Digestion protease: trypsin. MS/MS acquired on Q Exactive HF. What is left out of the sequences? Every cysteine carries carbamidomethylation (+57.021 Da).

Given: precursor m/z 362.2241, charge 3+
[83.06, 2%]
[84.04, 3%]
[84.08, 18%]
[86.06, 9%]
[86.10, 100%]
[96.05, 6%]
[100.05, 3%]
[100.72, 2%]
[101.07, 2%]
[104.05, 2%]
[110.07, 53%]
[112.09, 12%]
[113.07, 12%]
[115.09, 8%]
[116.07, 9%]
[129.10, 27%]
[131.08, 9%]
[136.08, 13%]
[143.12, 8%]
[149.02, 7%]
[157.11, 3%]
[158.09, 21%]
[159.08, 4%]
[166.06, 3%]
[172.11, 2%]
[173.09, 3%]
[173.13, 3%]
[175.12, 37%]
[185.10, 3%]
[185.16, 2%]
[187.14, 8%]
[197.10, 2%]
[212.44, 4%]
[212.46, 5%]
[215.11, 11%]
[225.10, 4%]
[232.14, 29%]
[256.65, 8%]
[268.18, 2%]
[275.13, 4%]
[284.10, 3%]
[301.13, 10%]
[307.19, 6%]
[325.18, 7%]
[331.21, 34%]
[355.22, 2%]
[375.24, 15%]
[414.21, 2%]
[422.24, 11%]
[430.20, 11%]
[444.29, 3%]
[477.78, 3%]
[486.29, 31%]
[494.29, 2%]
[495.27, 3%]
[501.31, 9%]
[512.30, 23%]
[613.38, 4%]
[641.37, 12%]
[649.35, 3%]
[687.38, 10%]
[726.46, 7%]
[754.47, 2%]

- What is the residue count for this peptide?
  10 residues long.

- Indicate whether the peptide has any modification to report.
  Negative.

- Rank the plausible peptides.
  1. LKRGEGLVGR	0.99

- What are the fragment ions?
  175.12 → y1+
232.14 → y2+
331.21 → y3+
444.29 → y4+
501.31 → y5+
687.38 → y7+
422.24 → y8++
486.29 → y9++
641.37 → b6+
157.11 → y1-H2O+
158.09 → y1-NH3+
215.11 → y2-NH3+
477.78 → y9-NH3++
613.38 → a6+
84.04 → immonium E-H2O
84.08 → immonium K-NH3
86.10 → immonium L/I
112.09 → immonium R-NH3